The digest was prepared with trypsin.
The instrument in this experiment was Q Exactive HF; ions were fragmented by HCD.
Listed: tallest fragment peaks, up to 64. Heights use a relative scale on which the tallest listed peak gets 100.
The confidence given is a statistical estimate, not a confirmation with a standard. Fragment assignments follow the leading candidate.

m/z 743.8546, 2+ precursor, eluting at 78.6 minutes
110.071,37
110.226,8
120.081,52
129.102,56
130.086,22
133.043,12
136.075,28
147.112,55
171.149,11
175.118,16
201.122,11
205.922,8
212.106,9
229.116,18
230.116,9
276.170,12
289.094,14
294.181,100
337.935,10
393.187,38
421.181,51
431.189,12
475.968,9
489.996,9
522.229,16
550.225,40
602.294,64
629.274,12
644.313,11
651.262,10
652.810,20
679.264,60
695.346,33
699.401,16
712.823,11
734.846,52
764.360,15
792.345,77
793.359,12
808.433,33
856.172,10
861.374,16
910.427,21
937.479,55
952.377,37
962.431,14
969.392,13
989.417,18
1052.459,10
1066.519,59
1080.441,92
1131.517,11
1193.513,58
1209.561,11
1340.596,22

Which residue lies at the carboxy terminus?
Lysine, K.

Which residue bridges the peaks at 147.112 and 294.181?
The step is 147.069; phenylalanine (F) has residue mass 147.068 and matches it.

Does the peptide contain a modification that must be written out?
Yes, specifically cyclisation to pyroglutamate on the N-terminus and carbamidomethylation on C8.

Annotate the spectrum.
{"y(1) +K": 147.11, "y(2) +F": 294.18, "y(5) +C[Carbamidomethyl]QI": 695.35, "y(6) +I": 808.43, "y(7) +E": 937.48, "y(8) +E": 1066.52, "y(9)^2+ +H": 602.29, "y(10)^2+ +T": 652.81, "b(4)": 421.18, "b(5) +E": 550.23, "b(6) +E": 679.26, "b(7) +I": 792.35, "b(8) +C[Carbamidomethyl]": 952.38, "b(9) +Q": 1080.44, "b(10) +I": 1193.51, "b(11) +F": 1340.60, "y(1)-H2O": 129.10, "y(1)-NH3": 130.09, "y(2)-H2O": 276.17, "y(10)-NH3^2+": 644.31, "a(4)": 393.19, "a(5)": 522.23, "parent-H2O^2+": 734.85, "internal-C[Carbamidomethyl]Q": 289.09, "H immonium": 110.07, "F immonium": 120.08, "C(cam) immonium": 133.04}

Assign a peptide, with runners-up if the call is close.
[Gln->pyro-Glu]-QATHEEIC[Carbamidomethyl]QIFK [0.99]

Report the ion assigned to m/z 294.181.
The annotation at m/z 294.181 is y(2), which stands for the last 2 residues (FK), charge 1+.

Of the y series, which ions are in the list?
y1, y2, y5, y6, y7, y8, y9 and y10.

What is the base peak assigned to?
m/z 294.181 = y(2); the last 2 residues (FK), charge 1+.